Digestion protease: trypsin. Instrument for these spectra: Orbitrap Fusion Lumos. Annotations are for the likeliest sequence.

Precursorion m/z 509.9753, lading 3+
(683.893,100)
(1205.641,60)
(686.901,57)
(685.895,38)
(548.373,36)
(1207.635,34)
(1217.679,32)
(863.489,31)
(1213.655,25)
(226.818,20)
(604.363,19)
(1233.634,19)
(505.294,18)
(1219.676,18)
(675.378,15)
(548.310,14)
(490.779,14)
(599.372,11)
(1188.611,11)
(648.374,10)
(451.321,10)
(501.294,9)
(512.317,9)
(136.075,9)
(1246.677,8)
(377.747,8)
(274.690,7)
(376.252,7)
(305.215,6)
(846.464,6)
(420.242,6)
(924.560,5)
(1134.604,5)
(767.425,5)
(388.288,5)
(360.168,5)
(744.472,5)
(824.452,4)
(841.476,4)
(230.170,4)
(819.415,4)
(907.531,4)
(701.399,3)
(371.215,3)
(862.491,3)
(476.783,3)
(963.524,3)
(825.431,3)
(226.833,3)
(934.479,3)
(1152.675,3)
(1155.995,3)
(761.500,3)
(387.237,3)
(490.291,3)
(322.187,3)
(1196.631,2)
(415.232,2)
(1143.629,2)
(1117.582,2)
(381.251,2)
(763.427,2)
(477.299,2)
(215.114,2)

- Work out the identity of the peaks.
  451.321 [y1], 548.373 [y2], 274.690 [y2 2+], 761.500 [y4], 381.251 [y4 2+], 924.560 [y5], 512.317 [y6 2+], 1152.675 [y7], 376.252 [b1], 505.294 [b2], 604.363 [b3], 767.425 [b4], 824.452 [b5], 490.779 [b6 2+], 744.472 [y4-NH3], 907.531 [y5-NH3], 963.524 [b6-NH3], 477.299 [a2], 136.075 [immonium Y], 305.215 [tag ion]

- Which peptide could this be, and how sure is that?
  [TMTpro]-AEVYGRPK[TMTpro], 0.99

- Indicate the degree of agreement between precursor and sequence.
  m/z (calc) = 509.9761; error = -1.7 ppm.

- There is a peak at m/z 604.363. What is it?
  Identity of m/z 604.363: b3 - the first 3 residues (AEV), charge 1+.

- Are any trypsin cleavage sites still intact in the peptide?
  It has none.

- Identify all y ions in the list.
  y1, y2, y4, y5, y6 and y7.